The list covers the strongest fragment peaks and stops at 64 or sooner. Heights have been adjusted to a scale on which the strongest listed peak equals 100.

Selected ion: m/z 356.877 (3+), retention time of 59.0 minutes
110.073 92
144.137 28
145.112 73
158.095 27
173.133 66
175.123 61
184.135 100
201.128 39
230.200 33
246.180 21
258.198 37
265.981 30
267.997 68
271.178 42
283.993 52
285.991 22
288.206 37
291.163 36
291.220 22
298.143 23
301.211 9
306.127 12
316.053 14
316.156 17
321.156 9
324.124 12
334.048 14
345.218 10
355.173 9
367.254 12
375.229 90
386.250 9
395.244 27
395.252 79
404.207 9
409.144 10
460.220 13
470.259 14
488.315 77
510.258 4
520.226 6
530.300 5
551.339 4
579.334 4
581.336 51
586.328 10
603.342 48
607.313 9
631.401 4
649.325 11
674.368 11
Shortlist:
1. [+144.1021]-IHADISLR: high, 99%
Modified residues: an iTRAQ 4-plex tag on the N-terminus | Chemical formula: C44[13C]3H81N14[15N]O13 | Monoisotopic mass: 1067.6209 Da | Matched intensity: 41% | Source protein: Bifunctional protein FolD (folD, B5EJA0) | Taxon: Acidithiobacillus ferrooxidans | Precursor neutral mass: 1067.609 Da | Stretches of unproven order: L7-R8
Annotated peaks: 288.206 y2; 375.229 y3; 488.315 y4; 603.342 y5; 258.198 b1; 395.252 b2; 291.163 b4++; 158.095 y1-NH3; 271.178 y2-NH3; 586.328 y5-NH3; 230.200 a1; 367.254 a2; 110.073 immonium H

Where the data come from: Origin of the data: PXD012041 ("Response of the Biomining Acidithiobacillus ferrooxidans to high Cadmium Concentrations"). The origin of the sample is Acidithiobacillus ferrooxidans ATCC 53993. Sample details: strain: ATCC 53993; material: cells; itraq mix: control (114), adapted to 100 mM CdSO4 (115), 60 min shock in 75 mM CdSO4 (116). Protease used: trypsin. The data come from TripleTOF 5600.